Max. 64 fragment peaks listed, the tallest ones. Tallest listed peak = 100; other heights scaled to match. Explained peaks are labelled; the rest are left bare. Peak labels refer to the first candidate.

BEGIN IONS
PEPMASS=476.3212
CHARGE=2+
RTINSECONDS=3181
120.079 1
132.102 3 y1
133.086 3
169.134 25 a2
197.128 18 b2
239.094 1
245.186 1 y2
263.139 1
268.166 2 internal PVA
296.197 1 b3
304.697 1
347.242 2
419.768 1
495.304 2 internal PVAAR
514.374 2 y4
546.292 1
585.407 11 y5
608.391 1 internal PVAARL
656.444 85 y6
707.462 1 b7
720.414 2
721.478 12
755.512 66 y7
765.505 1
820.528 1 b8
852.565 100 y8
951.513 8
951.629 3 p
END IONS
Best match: VPVAARLLL
Confidence in the match: 99%
Mods: none
Mass error: +0.2 ppm
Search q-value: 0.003
Protein match: Interferon regulatory factor 5 (IRF5, Q13568)
Residues: 419-427
Neutral mass: 950.628 Da

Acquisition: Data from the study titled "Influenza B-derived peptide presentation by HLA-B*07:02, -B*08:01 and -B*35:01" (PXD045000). Material from Homo sapiens was analysed. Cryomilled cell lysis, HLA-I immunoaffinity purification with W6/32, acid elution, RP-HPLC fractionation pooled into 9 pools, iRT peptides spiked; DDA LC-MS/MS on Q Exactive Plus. Recorded for this sample: strain: C1R.B*07:02; material: B-lymphoblastoid cells; genotype: transfected with HLA-B*07:02; treatment: uninfected; extract: HLA class I peptides immunopurified with W6/32 antibody; fraction: pool 9. Digestion enzyme: none used.